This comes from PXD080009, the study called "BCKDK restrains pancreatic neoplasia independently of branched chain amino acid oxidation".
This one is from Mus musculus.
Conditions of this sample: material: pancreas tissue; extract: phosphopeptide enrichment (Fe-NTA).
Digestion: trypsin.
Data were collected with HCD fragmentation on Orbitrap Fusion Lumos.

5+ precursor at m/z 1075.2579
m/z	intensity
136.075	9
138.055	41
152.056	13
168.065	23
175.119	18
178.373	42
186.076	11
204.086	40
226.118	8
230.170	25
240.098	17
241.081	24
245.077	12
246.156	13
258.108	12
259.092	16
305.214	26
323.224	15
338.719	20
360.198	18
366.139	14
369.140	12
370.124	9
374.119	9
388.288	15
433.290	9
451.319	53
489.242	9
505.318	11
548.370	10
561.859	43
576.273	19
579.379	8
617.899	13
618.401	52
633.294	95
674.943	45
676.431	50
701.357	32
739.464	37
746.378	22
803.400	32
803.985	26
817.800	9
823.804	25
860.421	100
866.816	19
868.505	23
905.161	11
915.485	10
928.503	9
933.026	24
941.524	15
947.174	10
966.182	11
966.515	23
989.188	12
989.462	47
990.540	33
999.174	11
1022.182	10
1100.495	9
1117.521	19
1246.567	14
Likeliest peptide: [TMTpro]-K[TMTpro]QSGLLLEEEEDGK[TMTpro]EDS[Phospho]GGS[Phospho]S[Phospho]S[Phospho]EEDEEEQEGGLGSENAR, likely
Fragment assignments:
  175.119 y1
  240.098 int. EQ-H2O
  241.081 int. EE-H2O
  245.077 int. ED
  246.156 y2
  258.108 int. EQ
  259.092 int. EE
  305.214 whole tag
  360.198 y3
  374.119 int. EED
  433.290 b2(2+)
  489.242 y4
  505.318 b4(2+)
  561.859 b5(2+)
  576.273 y5
  618.401 b6(2+)
  633.294 y6
  674.943 b7(2+)
  739.464 b8(2+)
  746.378 y7
  803.400 y8
  803.985 b9(2+)
  823.804 b14(3+)
  860.421 y9
  866.816 b15(3+)
  868.505 b10(2+)
  905.161 b16(3+)
  933.026 b11(2+)
  989.462 y10
  990.540 b12(2+)
  1100.495 y11-NH3
  1117.521 y11
  1246.567 y12